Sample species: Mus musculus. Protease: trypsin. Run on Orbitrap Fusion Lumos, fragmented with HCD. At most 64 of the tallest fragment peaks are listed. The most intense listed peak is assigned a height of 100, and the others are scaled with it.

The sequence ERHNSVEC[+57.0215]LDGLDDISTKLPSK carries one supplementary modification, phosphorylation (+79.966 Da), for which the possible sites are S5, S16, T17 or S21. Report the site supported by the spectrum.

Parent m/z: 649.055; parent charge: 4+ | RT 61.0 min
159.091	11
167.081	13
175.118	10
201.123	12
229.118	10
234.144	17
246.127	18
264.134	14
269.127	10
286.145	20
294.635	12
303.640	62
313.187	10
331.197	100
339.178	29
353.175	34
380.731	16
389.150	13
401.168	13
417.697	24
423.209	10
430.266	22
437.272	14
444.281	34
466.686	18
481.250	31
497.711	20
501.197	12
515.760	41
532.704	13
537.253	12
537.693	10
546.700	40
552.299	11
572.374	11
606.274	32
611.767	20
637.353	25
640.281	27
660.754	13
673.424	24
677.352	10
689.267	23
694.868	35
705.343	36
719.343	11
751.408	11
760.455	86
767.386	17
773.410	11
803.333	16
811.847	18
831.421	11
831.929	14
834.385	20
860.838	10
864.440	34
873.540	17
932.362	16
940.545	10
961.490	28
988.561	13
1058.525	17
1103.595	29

Supporting ion data: b8²⁺ at 546.700, y13²⁺ at 694.868 and y7 at 760.455. Fit: S5, not S16. Localization to S5 is in line with b8²⁺ at 546.700, y13²⁺ at 694.868 and y7 at 760.455; localization to T17 is not. Localization to S5 is in line with y3 at 331.197, b8²⁺ at 546.700 and y7 at 760.455; localization to S21 is not. S5 is the site: ERHNS[+79.9663]VEC[+57.0215]LDGLDDISTKLPSK.

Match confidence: 98%
Explained peaks:
201.12	int(IS)
229.12	int(VE)
234.14	y2
269.13	b4²⁺
303.64	b5-H3PO4²⁺
313.19	y3-H2O
331.20	y3
353.18	b6-H3PO4²⁺
380.73	y7²⁺
389.15	int(VEC[+57.0215])
401.17	int(DGLD)
417.70	b7-H3PO4²⁺
423.21	b3
430.27	int(ISTK)
437.27	y8²⁺
444.28	y4
466.69	b7²⁺
497.71	b8-H3PO4²⁺
537.25	b4
537.69	b8-H2O²⁺
546.70	b8²⁺
552.30	y10²⁺
572.37	y5
606.27	b5-H3PO4
611.77	b10-H3PO4²⁺
637.35	y12²⁺
640.28	b11-H3PO4²⁺
660.75	b10²⁺
673.42	y6
689.27	b11²⁺
694.87	y13²⁺
705.34	b6-H3PO4
751.41	y14²⁺
760.46	y7
811.85	b14-H3PO4²⁺
831.42	y15²⁺
831.93	y15²⁺ M+1
834.39	b7-H3PO4
860.84	b14²⁺
873.54	y8
932.36	b7
988.56	y9
1103.60	y10